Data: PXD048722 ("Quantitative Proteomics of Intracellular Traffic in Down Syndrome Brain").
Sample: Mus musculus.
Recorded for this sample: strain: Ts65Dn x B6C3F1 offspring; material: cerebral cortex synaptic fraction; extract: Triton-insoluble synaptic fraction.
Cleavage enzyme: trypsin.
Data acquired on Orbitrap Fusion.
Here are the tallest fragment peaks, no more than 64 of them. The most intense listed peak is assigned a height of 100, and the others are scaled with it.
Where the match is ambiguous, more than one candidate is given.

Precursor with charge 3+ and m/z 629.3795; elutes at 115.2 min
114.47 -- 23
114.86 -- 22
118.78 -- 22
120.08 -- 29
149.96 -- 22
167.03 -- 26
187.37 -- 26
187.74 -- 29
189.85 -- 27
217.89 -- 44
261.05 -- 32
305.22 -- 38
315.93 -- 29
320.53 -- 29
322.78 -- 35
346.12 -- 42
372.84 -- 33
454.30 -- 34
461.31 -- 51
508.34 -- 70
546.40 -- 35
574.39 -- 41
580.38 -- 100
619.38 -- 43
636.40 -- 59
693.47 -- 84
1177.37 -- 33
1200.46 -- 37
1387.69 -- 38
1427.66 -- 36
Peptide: FK[TMTpro]LITEDVQGK[TMTpro] 0.99
PTMs: a TMTpro tag on K2 and a TMTpro tag on K11 | Calculated mass: 1885.1170 Da | Precursor error: -0.2 ppm | Explained intensity: 43% | Backbone bonds with an ion: 5 of 10 | Residues whose order the peaks leave open: F1-K2, I4-T5, E6-V8, G10-K11
Ion assignments:
114.47 -- 23 none
114.86 -- 22 none
118.78 -- 22 none
120.08 -- 29 imm(F)
149.96 -- 22 none
167.03 -- 26 none
187.37 -- 26 none
187.74 -- 29 none
189.85 -- 27 none
217.89 -- 44 none
261.05 -- 32 none
305.22 -- 38 whole tag
315.93 -- 29 none
320.53 -- 29 none
322.78 -- 35 none
346.12 -- 42 internal-TED
372.84 -- 33 none
454.30 -- 34 b5++
461.31 -- 51 none
508.34 -- 70 y2
546.40 -- 35 none
574.39 -- 41 none
580.38 -- 100 b2
619.38 -- 43 y3-NH3
636.40 -- 59 y3
693.47 -- 84 b3
1177.37 -- 33 none
1200.46 -- 37 none
1387.69 -- 38 none
1427.66 -- 36 none